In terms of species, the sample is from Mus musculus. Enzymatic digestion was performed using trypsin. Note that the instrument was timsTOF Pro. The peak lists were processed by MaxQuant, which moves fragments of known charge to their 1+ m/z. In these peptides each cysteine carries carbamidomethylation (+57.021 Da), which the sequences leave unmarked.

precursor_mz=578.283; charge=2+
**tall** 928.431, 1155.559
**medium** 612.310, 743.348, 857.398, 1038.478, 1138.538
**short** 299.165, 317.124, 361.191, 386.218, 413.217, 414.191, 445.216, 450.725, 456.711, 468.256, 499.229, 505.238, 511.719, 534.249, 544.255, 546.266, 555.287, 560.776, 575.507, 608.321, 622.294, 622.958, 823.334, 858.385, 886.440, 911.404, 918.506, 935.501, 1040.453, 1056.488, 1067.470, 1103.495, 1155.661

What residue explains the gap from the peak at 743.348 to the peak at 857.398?
The observed gap, 114.050, agrees with the residue mass of asparagine (N), 114.043.

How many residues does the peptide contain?
A total of 10 residues.

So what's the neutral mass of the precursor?
1154.551 Da, found by subtracting 1.00728 from the m/z and multiplying the difference by 2.

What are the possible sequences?
VQANMGAK[hydroxyisobutyryl]NH (0.90)

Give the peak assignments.
555.287  y4
612.310  y5
743.348  y6
857.398  y7
928.431  y8
1056.488  y9
413.217  b4
544.255  b5
886.440  b8
911.404  y8-NH3
1155.559  prec

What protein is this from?
Methylmalonate-semialdehyde/malonate-semialdehyde dehydrogenase [acylating], mitochondrial (Aldh6a1, Q9EQ20), residues 280 to 289.

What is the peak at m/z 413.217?
You are looking at b4 at m/z 413.217, which corresponds to the first 4 residues (VQAN), charge 1+.

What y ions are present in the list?
y4, y5, y6, y7, y8 and y9.

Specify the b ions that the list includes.
b4, b5 and b8.